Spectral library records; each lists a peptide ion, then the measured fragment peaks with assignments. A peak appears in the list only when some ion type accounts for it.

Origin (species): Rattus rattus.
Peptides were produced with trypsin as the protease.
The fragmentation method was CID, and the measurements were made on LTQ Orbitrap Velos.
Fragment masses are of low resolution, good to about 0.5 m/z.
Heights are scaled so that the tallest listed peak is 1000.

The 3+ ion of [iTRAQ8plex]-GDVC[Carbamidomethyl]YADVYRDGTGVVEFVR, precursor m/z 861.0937
421.33[114] = y3;
477.31[311] = b2;
576.38[69] = b3;
736.49[62] = b4;
749.25[1000] = y13 2+;
806.70[78] = y14 2+;
810.17[228] = b11 2+;
917.76[64] = b14 2+;
923.77[80] = y16 2+;
963.63[379] = y9;
964.63[188] = y9 isotope;
966.98[78] = b15 2+;
1003.78[78] = y17 2+;
1016.82[74] = b16 2+;
1053.37[694] = y18 2+;
1078.66[129] = y10;
1079.64[62] = y10 isotope;
1080.95[146] = b17 2+;
1085.56[399] = b7;
1086.55[149] = b7 isotope;
1110.84[87] = y19 2+
Estimated confidence: almost certain, 99%